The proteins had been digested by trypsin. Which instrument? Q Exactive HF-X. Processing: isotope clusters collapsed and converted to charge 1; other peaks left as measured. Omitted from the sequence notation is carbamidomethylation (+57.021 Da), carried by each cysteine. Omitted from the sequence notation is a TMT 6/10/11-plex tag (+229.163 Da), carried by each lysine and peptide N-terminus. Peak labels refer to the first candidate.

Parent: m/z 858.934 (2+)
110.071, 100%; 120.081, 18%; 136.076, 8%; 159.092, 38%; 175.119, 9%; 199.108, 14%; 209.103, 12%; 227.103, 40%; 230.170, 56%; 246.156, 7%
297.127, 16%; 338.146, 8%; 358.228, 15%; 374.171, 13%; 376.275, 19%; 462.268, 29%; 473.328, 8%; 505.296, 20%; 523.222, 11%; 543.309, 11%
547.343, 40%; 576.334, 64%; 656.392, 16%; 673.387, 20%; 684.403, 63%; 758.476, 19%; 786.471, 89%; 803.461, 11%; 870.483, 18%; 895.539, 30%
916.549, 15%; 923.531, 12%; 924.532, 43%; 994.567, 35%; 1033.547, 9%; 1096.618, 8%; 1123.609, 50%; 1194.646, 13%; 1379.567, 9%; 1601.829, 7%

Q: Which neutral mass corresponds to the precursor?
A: Multiplying (m/z − 1.00728) by 2 gives a neutral mass of 1715.853 Da.

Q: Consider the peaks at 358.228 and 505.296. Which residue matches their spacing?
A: The peaks are 147.068 apart, matching phenylalanine (F) with residue mass 147.068.

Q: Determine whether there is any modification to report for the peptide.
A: None to report.

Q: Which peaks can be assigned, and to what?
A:
mz,ion
297.13,y2 +FM
523.22,y4 +PE
358.23,b1 +Q
505.30,b2 +F
576.33,b3 +A
673.39,b4 +P
786.47,b5 +I
923.53,b6 +H
462.27,b6++
994.57,b7 +A
1123.61,b8 +E
1194.65,b9 +A
758.48,a5
895.54,a6
199.11,internal-PE-CO
209.10,internal-HA
227.10,internal-PE
338.15,internal-HAE
374.17,internal-PEF
110.07,immonium H
120.08,immonium F
230.17,cleaved tag

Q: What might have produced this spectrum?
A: QFAPIHAEAPEFM (almost certain, 99%)

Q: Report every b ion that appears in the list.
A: b1, b2, b3, b4, b5, b6, b7, b8 and b9.

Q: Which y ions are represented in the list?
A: y2 and y4.

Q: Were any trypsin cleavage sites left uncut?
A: No, none.

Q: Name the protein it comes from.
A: ATP synthase F(1) complex subunit beta, mitochondrial (ATP5F1B, P06576), residues 162 to 174.